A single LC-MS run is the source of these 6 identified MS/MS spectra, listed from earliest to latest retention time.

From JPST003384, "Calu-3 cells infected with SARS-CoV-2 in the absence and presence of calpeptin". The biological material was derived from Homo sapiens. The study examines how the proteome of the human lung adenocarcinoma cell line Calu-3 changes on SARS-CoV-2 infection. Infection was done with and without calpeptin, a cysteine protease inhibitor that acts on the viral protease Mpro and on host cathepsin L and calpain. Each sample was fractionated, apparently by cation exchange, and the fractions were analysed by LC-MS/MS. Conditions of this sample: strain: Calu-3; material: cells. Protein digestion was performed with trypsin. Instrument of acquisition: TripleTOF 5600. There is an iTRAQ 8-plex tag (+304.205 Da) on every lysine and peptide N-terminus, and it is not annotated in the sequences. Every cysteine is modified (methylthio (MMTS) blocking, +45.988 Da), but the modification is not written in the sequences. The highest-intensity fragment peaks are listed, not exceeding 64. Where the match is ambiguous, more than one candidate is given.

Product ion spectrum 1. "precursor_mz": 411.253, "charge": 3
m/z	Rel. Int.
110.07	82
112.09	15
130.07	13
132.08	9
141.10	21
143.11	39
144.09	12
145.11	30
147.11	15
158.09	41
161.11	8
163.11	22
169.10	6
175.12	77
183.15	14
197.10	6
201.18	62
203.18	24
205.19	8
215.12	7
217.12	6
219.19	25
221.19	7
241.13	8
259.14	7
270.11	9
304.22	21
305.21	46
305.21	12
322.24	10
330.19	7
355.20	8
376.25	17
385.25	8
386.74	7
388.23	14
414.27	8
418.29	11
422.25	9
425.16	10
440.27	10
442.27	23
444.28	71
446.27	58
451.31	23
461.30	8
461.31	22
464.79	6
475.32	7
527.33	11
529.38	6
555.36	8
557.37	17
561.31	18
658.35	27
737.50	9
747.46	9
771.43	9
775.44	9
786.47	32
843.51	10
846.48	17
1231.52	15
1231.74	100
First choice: RLPDGLTR - firm
Intensity explained: 35% | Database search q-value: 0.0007 | Measured neutral mass: 1230.737 Da | Residues the ladder does not order: P3-D4, L6-T7
Explained peaks: [(112.09, "imm(R-NH3)"), (158.09, "y1-NH3"), (175.12, "y1"), (215.12, "y4-NH3^2+"), (259.14, "y2-NH3"), (270.11, "PDG internal"), (305.21, "whole tag"), (422.25, "b5^2+"), (446.27, "y4"), (461.31, "b1"), (557.37, "b2-NH3"), (658.35, "y6"), (771.43, "y7"), (786.47, "b4"), (843.51, "b5"), (1231.74, "p")]

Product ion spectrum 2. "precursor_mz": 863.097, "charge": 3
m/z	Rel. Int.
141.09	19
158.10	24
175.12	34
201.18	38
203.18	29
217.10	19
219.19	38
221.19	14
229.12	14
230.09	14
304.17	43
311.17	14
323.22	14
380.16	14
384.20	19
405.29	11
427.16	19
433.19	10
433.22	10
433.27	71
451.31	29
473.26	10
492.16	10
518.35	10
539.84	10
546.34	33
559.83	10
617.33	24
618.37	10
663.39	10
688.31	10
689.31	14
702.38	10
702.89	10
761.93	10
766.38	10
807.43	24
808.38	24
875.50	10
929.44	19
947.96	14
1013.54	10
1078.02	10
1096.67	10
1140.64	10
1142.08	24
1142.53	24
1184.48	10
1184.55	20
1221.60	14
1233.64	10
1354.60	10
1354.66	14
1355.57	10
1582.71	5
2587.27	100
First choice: QLPFRGDDGIFDDNFIEER - good
Intensity explained: 37% | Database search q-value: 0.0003 | Measured neutral mass: 2586.269 Da | Residues the ladder does not order: L2-D8, G9-I10, F11-N14, F15-I16
Explained peaks: [(158.10, "y1-NH3"), (175.12, "y1"), (217.10, "y3^2+"), (304.17, "y2"), (433.27, "b1"), (518.35, "a2"), (617.33, "b8^2+"), (688.31, "PFRGDD internal"), (702.38, "b10^2+"), (947.96, "b14^2+"), (1078.02, "b16^2+"), (1233.64, "b8"), (1354.60, "y11"), (2587.27, "p")]

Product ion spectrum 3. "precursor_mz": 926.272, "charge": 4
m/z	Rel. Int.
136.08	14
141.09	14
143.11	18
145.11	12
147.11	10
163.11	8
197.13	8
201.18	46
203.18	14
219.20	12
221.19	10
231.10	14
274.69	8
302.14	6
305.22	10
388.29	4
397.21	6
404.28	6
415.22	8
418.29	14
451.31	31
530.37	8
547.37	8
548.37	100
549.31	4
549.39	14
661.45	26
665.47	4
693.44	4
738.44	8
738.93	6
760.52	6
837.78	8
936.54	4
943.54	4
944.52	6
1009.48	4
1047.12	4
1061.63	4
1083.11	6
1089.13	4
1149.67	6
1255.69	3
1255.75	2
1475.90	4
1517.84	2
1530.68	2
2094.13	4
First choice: IQFHNVKPEYLDAYNSLTEAVLPK - good
Intensity explained: 45% | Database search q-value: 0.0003 | Measured neutral mass: 3701.059 Da | Residues the ladder does not order: Q2-N5, V6-K7, P8-L17, T18-A20
Explained peaks: [(136.08, "imm(Y)"), (231.10, "TE internal"), (274.69, "y2^2+"), (418.29, "b1"), (451.31, "y1"), (548.37, "y2"), (661.45, "y3"), (738.44, "b7^2+"), (760.52, "y4"), (944.52, "b5"), (1061.63, "y7"), (1475.90, "b7")]

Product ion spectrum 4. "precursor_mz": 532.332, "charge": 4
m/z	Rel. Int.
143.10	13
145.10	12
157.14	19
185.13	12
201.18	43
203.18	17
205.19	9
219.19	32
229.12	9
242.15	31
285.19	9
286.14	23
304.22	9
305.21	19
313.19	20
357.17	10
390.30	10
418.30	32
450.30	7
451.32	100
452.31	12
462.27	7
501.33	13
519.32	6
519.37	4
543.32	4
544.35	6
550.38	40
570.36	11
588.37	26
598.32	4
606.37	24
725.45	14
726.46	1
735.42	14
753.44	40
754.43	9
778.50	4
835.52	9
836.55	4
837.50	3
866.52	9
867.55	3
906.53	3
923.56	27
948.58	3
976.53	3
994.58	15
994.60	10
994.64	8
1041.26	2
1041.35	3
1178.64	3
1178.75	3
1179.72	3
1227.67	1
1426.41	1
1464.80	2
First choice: LTSFIGAIAIGDLVK - firm
Intensity explained: 48% | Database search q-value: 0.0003 | Measured neutral mass: 2125.299 Da | Residues the ladder does not order: T2-S3, I8-I10, D12-L13
Explained peaks: [(305.21, "whole tag"), (390.30, "a1"), (418.30, "b1"), (451.32, "y1"), (501.33, "b2-H2O"), (550.38, "y2"), (588.37, "b3-H2O"), (606.37, "b3"), (725.45, "a4"), (753.44, "b4"), (778.50, "y4"), (835.52, "y5"), (866.52, "b5"), (923.56, "b6"), (994.58, "b7")]

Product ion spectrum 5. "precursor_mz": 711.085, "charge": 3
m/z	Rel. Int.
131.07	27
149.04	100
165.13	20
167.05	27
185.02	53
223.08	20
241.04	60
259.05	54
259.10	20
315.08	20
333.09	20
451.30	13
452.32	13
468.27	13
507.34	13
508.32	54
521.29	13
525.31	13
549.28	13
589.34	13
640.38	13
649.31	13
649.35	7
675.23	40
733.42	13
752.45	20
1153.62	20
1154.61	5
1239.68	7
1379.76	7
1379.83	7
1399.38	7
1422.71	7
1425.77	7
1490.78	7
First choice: TDQFPLFLIIMGK - good
Intensity explained: 8% | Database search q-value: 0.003 | Measured neutral mass: 2130.233 Da | Residues the ladder does not order: T1-D2, F4-F7, I10-K13
Explained peaks: [(521.29, "b2"), (649.35, "b3"), (752.45, "y4"), (1153.62, "b7")]

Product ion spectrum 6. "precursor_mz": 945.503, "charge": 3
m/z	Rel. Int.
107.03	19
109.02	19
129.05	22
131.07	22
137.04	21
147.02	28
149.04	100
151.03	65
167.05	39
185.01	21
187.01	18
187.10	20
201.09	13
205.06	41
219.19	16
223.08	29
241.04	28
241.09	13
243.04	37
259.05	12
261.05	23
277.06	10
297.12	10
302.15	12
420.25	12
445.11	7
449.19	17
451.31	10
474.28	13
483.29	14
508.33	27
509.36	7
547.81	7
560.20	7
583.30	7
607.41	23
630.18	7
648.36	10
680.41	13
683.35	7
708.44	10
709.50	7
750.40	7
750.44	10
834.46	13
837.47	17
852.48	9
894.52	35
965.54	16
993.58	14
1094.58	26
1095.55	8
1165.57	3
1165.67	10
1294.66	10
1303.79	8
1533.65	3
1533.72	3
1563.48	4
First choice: DFIATLEAEAFDDVVGETVGK - good
Intensity explained: 13% | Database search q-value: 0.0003 | Measured neutral mass: 2833.487 Da | Residues the ladder does not order: D1-T5, L6-E7, A8-E9, A10-V14, G16-T18, V19-G20
Explained peaks: [(451.31, "y1"), (607.41, "y3"), (834.46, "b5-H2O"), (852.48, "b5"), (894.52, "y6"), (993.58, "y7"), (1094.58, "b7"), (1294.66, "b9")]